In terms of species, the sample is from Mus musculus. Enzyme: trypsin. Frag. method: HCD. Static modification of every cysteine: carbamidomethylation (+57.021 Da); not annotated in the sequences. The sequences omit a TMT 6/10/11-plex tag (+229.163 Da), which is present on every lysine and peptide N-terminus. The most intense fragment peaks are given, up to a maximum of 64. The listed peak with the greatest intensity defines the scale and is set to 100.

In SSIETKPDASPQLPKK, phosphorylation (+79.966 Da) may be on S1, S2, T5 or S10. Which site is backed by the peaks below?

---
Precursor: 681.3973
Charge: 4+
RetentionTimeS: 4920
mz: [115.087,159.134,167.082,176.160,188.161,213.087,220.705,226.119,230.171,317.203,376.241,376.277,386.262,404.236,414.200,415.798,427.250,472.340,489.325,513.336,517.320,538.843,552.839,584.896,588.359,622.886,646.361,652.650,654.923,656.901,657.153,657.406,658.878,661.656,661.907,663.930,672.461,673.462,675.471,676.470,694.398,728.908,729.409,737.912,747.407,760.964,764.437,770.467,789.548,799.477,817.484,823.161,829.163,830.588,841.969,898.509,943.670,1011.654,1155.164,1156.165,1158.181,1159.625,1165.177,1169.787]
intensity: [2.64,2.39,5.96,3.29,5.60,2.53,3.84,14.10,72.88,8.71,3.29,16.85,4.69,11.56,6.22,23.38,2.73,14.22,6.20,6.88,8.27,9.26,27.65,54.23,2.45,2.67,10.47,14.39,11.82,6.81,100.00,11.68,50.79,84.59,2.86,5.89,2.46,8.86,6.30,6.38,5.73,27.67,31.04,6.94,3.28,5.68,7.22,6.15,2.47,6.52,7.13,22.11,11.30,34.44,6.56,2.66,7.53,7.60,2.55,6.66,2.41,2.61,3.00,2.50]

The ion evidence from b6 2+ at 552.839, b8 2+ at 658.878 and b9 2+ at 694.398 matches a modified S10 and not a modification on T5. The ion evidence from b2 at 404.236, b6 2+ at 552.839 and b8 2+ at 658.878 matches a modified S10 and not a modification on S2. When tested against b2 at 404.236, b6 2+ at 552.839 and b8 2+ at 658.878, the placement at S10 holds and the placement at S1 does not. Modification site S10, peptide SSIETKPDAS(+79.97)PQLPKK.

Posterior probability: 99%
Fragment matches:
376.28	y1
830.59	y3
415.80	y3 2+
943.67	y4
472.34	y4 2+
584.90	y6 2+
317.20	b1
404.24	b2
517.32	b3
646.36	b4
747.41	b5
552.84	b6 2+
658.88	b8 2+
694.40	b9 2+
654.92	y8-H3PO4 2+
760.96	y10-H3PO4 2+
728.91	b10-H3PO4 2+
376.24	a2
489.33	a3
656.90	parent-H3PO4 4+
213.09	internal-PD
226.12	internal-PQ
588.36	internal-ETK
230.17	cleaved tag
729.41	b10-H3PO4 2+ 13C